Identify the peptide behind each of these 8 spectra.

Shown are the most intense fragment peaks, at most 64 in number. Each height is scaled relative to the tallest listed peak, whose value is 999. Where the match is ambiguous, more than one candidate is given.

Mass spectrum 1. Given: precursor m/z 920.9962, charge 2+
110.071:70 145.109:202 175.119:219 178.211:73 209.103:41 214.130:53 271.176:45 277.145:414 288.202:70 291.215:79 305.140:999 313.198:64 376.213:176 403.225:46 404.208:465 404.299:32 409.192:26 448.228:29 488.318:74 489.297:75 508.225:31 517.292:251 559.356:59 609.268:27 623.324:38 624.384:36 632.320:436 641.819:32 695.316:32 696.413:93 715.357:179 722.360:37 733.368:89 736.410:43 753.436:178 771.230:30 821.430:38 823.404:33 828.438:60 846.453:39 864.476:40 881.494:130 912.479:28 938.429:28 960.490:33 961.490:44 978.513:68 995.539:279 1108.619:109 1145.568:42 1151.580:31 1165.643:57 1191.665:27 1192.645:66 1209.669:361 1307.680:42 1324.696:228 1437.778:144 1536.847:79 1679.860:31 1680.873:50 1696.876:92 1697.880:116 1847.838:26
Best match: [iTRAQ4plex]-C[Carbamidomethyl]VLDTINQGHATVIR
Match confidence: near certain
Alternatives: none in contention
Intensity explained: 84%
Bond coverage: 13 of 14
Order taken from the database: T12-V13
Fragment annotation: y1 = 175.119 | y2 = 288.202 | y4 = 488.318 | y5 = 559.356 | y6 = 696.413 | y7 = 753.436 | y8 = 881.494 | y9 = 995.539 | y10 = 1108.619 | y11 = 1209.669 | y12 = 1324.696 | y13 = 1437.778 | y14 = 1536.847 | b1 = 305.140 | b2 = 404.208 | b3 = 517.292 | b4 = 632.320 | b5 = 733.368 | b6 = 846.453 | b7 = 960.490 | b9 = 1145.568 | b10²⁺ = 641.819 | y2-NH3 = 271.176 | y7-NH3 = 736.410 | y8-NH3 = 864.476 | y9-NH3 = 978.513 | y11-H2O = 1191.665 | y11-NH3 = 1192.645 | y12-NH3 = 1307.680 | b5-H2O = 715.357 | b6-H2O = 828.438 | a1 = 277.145 | a2 = 376.213 | a3 = 489.297 | p-NH3²⁺ = 912.479 | int(HA) = 209.103 | immonium H = 110.071 | intact tag = 145.109

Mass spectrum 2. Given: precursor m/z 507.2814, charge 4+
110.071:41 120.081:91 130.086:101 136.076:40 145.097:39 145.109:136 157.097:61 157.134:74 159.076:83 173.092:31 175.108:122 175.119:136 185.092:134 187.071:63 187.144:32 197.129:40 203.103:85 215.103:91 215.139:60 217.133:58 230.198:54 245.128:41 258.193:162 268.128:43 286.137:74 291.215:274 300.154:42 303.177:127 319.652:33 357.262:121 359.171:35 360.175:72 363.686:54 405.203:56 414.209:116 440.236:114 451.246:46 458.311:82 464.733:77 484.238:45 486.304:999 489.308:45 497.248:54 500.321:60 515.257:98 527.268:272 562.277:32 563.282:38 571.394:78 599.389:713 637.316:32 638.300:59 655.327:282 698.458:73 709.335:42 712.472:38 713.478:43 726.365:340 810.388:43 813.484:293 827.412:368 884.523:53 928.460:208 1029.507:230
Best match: [iTRAQ4plex]-IVEIVDAITTTAQSHQR
Match confidence: near certain
Alternatives: none in contention
Intensity explained: 83%
Bond coverage: 16 of 16
Order taken from the database: none
Fragment annotation: y1 = 175.119 | y2 = 303.177 | y3 = 440.236 | y4 = 527.268 | y5 = 655.327 | y6 = 726.365 | y6²⁺ = 363.686 | y7 = 827.412 | y7²⁺ = 414.209 | y8 = 928.460 | y8²⁺ = 464.733 | y9 = 1029.507 | y9²⁺ = 515.257 | b1 = 258.193 | b2 = 357.262 | b3 = 486.304 | b4 = 599.389 | b5 = 698.458 | b6 = 813.484 | b7 = 884.523 | y5-H2O = 637.316 | y5-NH3 = 638.300 | y5-NH3²⁺ = 319.652 | y6-NH3 = 709.335 | y7-NH3 = 810.388 | y7-H2O²⁺ = 405.203 | y10-NH3²⁺ = 563.282 | a1 = 230.198 | a3 = 458.311 | a4 = 571.394 | int(TA-CO) = 145.097 | int(DA-CO) = 159.076 | int(TA) = 173.092 | int(TT-CO) = 175.108 | int(TT-H2O) = 185.092 | int(DA) = 187.071 | int(IT-CO) = 187.144 | int(IT-H2O) = 197.129 | int(TT) = 203.103 | int(VD) = 215.103 | int(IT) = 215.139 | int(DAI) = 300.154 | immonium H = 110.071 | intact tag = 145.109

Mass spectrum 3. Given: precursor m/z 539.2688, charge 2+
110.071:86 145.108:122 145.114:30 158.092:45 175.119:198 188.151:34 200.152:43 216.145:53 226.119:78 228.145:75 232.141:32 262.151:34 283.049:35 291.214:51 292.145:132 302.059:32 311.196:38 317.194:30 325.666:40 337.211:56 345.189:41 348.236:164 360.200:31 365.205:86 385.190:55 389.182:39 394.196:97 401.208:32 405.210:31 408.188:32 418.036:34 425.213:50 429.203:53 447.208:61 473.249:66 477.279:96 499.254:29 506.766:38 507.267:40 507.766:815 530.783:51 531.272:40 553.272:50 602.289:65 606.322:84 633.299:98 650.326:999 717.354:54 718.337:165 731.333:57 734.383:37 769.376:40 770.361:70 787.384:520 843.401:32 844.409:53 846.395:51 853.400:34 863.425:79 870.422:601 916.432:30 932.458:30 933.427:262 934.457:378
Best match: [iTRAQ4plex]-SQPSETER
Match confidence: very likely
Alternatives: none in contention
Intensity explained: 10%
Bond coverage: 4 of 7
Order taken from the database: P3-E5, T6-E7
Fragment annotation: y1 = 175.119 | y3 = 405.210 | y6 = 718.337 | y7 = 846.395 | b1 = 232.141 | b2 = 360.200 | y1-NH3 = 158.092 | intact tag = 145.108

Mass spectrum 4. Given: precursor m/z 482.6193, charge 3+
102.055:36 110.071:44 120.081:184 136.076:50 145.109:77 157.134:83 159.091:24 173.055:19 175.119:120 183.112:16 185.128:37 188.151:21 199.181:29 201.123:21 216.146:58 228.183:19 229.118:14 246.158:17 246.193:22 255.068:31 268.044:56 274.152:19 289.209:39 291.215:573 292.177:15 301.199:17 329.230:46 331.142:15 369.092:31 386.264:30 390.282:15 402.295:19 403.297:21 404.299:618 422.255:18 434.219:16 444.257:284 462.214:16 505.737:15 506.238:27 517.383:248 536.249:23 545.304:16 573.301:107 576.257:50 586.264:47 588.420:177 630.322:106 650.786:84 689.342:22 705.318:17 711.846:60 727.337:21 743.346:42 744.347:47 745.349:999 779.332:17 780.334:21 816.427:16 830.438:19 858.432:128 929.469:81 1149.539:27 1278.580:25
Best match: [iTRAQ4plex]-ALDEGDIALLK[iTRAQ4plex]
Match confidence: near certain
Alternatives: none in contention
Intensity explained: 73%
Bond coverage: 10 of 10
Order taken from the database: none
Fragment annotation: y1 = 291.215 | y2 = 404.299 | y3 = 517.383 | y4 = 588.420 | b1 = 216.146 | b2 = 329.230 | b3 = 444.257 | b4 = 573.301 | b5 = 630.322 | b6 = 745.349 | b7 = 858.432 | b8 = 929.469 | b6-H2O = 727.337 | a1 = 188.151 | a4 = 545.304 | a7 = 830.438 | int(IA-CO) = 157.134 | int(GD) = 173.055 | int(IA) = 185.128 | int(LD-CO) = 201.123 | int(LD) = 229.118 | immonium E = 102.055 | intact tag = 145.109

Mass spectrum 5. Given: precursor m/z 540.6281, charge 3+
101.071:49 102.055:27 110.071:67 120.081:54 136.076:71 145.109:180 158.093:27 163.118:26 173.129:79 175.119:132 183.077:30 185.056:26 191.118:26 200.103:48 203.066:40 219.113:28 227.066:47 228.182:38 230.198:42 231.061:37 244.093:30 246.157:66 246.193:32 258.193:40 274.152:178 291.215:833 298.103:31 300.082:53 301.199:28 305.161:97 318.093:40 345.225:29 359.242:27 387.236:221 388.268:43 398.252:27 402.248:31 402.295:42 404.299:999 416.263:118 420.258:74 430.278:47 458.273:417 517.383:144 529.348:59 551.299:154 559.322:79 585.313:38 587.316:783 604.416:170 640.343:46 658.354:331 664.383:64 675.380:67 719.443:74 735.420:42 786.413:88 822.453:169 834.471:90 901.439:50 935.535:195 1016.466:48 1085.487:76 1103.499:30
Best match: [iTRAQ4plex]-ELAEAQDDSILK[iTRAQ4plex]
Match confidence: near certain
Alternatives: none in contention
Intensity explained: 72%
Bond coverage: 11 of 11
Order taken from the database: none
Fragment annotation: y1 = 291.215 | y2 = 404.299 | y3 = 517.383 | y4 = 604.416 | y5 = 719.443 | y6 = 834.471 | b1 = 274.152 | b2 = 387.236 | b3 = 458.273 | b4 = 587.316 | b5 = 658.354 | b6 = 786.413 | b7 = 901.439 | b8 = 1016.466 | b9 = 1103.499 | b5-H2O = 640.343 | b9-H2O = 1085.487 | a1 = 246.157 | a2 = 359.242 | a3 = 430.278 | a4 = 559.322 | int(DS-H2O) = 185.056 | int(AQ) = 200.103 | int(DS) = 203.066 | int(DD) = 231.061 | int(QD) = 244.093 | int(DDS-H2O) = 300.082 | int(DDS) = 318.093 | immonium Q = 101.071 | immonium E = 102.055 | intact tag = 145.109

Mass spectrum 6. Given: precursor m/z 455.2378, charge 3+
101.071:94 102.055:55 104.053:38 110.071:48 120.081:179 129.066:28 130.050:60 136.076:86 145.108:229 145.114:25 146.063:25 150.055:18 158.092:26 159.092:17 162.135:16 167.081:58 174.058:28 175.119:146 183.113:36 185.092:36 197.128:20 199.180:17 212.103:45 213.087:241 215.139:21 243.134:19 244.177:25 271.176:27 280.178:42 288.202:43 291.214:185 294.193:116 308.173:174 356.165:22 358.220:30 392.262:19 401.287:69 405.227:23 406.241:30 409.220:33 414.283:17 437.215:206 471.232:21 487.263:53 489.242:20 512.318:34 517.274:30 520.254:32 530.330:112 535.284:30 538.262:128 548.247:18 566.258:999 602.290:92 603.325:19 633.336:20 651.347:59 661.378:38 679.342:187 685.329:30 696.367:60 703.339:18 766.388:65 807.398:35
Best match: [iTRAQ4plex]-VNEDTMELIR
Match confidence: near certain
Alternatives: none in contention
Intensity explained: 22%
Bond coverage: 9 of 9
Order taken from the database: none
Fragment annotation: y1 = 175.119 | y2 = 288.202 | y3 = 401.287 | y4 = 530.330 | b1 = 244.177 | b2 = 358.220 | b3 = 487.263 | b4 = 602.290 | b5 = 703.339 | y1-NH3 = 158.092 | y2-NH3 = 271.176 | y4-H2O = 512.318 | b5-H2O = 685.329 | immonium E = 102.055 | immonium M = 104.053 | intact tag = 145.108

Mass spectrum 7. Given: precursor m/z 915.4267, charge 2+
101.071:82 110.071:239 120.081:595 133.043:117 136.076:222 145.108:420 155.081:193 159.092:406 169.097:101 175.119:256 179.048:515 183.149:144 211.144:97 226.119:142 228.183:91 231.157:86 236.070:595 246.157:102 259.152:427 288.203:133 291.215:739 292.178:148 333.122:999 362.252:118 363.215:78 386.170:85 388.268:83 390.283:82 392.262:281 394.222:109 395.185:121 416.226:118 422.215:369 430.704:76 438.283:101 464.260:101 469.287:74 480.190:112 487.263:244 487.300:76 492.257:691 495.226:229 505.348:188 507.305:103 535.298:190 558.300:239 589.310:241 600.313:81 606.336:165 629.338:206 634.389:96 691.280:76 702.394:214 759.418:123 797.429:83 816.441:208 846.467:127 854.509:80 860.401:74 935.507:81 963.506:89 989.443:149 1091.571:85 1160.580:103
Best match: [iTRAQ4plex]-FAEPIGGFQC[Carbamidomethyl]VFPGC[Carbamidomethyl]
Match confidence: near certain
Alternatives: none in contention
Intensity explained: 43%
Bond coverage: 13 of 14
Order taken from the database: C10-V11
Fragment annotation: y1 = 179.048 | y2 = 236.070 | y3 = 333.122 | y4 = 480.190 | b1 = 292.178 | b2 = 363.215 | b3 = 492.257 | b4 = 589.310 | b5 = 702.394 | b6 = 759.418 | b7 = 816.441 | b8 = 963.506 | b9 = 1091.571 | a3 = 464.260 | a8 = 935.507 | int(PIGGFQ) = 600.313 | immonium Q = 101.071 | immonium F = 120.081 | immonium C(cam) = 133.043 | intact tag = 145.108

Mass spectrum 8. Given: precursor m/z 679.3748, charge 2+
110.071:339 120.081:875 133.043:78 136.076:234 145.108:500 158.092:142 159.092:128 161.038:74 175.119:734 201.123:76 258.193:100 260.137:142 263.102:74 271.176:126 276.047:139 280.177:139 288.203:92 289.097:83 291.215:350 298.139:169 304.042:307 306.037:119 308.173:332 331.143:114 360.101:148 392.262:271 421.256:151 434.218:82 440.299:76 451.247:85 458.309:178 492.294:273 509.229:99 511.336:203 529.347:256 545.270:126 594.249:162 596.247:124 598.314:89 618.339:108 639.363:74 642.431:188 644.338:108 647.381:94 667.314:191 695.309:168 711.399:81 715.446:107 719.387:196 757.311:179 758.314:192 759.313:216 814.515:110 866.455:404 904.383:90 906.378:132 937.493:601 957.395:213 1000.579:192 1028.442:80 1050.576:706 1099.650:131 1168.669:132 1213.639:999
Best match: [iTRAQ4plex]-YLAFTC[Carbamidomethyl]GLIR
Match confidence: near certain
Alternatives: none in contention
Intensity explained: 46%
Bond coverage: 8 of 9
Order taken from the database: G7-L8
Fragment annotation: y1 = 175.119 | y2 = 288.203 | y4 = 458.309 | y5 = 618.339 | y6 = 719.387 | y7 = 866.455 | y8 = 937.493 | y9 = 1050.576 | b1 = 308.173 | b2 = 421.256 | b3 = 492.294 | b4 = 639.363 | y1-NH3 = 158.092 | y2-NH3 = 271.176 | y4-H2O = 440.299 | a1 = 280.177 | int(C[Carbamidomethyl]GL) = 331.143 | immonium F = 120.081 | immonium C(cam) = 133.043 | immonium Y = 136.076 | intact tag = 145.108

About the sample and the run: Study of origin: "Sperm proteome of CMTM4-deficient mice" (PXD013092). The sample was prepared from Mus musculus. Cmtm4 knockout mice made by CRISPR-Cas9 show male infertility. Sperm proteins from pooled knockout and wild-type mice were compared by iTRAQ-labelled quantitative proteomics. The sample: material: sperm; itraq mix: Cmtm4 knockout and wild type. Proteins were subjected to digestion with trypsin. Tandem mass spectra were obtained on Q Exactive.